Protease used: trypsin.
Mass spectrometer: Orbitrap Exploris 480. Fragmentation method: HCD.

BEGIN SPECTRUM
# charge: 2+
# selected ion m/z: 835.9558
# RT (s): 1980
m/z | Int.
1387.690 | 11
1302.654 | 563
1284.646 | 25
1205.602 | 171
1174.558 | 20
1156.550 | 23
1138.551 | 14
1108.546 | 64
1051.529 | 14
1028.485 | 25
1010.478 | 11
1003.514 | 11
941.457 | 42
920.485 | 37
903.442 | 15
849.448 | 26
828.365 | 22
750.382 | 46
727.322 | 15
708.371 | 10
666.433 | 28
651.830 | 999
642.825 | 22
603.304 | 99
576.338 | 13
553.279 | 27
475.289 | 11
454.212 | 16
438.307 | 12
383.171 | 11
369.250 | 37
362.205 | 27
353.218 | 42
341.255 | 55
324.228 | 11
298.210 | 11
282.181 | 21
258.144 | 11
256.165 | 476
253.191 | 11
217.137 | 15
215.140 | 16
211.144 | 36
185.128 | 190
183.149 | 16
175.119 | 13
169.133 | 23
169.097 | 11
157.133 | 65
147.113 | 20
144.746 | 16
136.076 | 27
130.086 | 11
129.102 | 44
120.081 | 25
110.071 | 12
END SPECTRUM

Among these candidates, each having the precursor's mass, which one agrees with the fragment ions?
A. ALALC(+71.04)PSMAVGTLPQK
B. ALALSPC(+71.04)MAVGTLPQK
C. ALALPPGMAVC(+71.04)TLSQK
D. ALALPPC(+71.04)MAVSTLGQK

ALALPPGMAVC(+71.04)TLSQK, choice C. Matched b and y fragment ions: 7 for A, 7 for B, 17 for C and 10 for D.

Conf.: 0.90
Peak assignments:
651.830  y12++
1302.654  y12+
256.165  b3+
185.128  b2+
1205.602  y11+
603.304  y11++
157.133  a2+
1108.546  y10+
341.255  a4+
750.382  y6+
129.102  y1-H2O+
369.250  b4+
920.485  y8+
211.144  int(LP)
362.205  y3+
553.279  int(PPGMAV)
849.448  y7+
1284.646  y12-H2O+
642.825  y12-H2O++
282.181  int(ALP)
147.113  y1+
183.149  int(LP-CO)
454.212  int(PPGMA)
215.140  int(TL)
1051.529  y9+
576.338  y5+
130.086  y1-NH3+
258.144  y2-NH3+
298.210  int(LAL)
475.289  y4+
708.371  y13++